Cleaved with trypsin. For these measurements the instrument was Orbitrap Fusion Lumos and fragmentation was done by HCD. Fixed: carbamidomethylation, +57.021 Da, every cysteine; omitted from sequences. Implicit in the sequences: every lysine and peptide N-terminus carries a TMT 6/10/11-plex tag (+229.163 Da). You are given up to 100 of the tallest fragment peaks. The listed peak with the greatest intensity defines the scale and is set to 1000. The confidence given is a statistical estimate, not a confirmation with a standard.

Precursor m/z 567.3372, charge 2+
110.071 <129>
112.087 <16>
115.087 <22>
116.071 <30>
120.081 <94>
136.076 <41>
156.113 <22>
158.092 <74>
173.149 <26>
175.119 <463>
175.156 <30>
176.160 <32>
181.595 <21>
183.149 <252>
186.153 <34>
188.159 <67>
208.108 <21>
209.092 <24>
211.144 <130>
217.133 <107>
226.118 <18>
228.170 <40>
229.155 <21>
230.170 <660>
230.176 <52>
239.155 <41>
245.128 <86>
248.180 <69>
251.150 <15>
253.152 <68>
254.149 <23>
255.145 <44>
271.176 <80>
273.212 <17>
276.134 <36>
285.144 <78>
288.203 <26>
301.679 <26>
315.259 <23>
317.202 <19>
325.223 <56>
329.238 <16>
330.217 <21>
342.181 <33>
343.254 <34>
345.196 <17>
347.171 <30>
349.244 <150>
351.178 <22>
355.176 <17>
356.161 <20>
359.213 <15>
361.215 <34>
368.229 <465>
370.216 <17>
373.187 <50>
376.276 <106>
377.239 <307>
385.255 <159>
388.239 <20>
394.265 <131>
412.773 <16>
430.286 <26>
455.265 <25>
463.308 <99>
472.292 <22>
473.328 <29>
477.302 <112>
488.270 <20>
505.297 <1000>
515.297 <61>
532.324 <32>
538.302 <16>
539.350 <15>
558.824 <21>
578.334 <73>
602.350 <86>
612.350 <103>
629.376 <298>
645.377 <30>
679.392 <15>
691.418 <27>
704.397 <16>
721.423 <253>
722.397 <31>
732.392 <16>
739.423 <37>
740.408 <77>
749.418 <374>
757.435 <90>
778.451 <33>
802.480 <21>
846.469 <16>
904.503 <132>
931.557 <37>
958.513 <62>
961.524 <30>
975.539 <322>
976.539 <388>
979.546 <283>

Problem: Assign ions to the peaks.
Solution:
imm(R-17)	112.09
imm(F)	120.08
y1-17	158.09
y1	175.12
int(PI-28)	183.15
int(PI)	211.14
int(PF-28)	217.13
int(QP)	226.12
tag ion	230.17
int(PF)	245.13
y2-17	271.18
y2	288.20
int(PFP)	342.18
a1	349.24
y3-17	368.23
int(QPF)	373.19
b1	377.24
y3	385.26
int(PFPI)	455.27
a2	477.30
b2-17	488.27
b2	505.30
y4-17	515.30
y4	532.32
parent-17^2	558.82
b3	602.35
y5-17	612.35
y5	629.38
a4	721.42
b4-17	732.39
y6-17	740.41
b4	749.42
y6	757.44
b5	846.47

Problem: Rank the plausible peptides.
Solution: FQPFPIR [almost certain]

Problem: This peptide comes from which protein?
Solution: PZP alpha-2-macroglobulin like (PZP, A0A8D0PV72), residues 726 to 732; it is shared, with other genes numbering 18.

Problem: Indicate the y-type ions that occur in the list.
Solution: y1, y2, y3, y4, y5 and y6.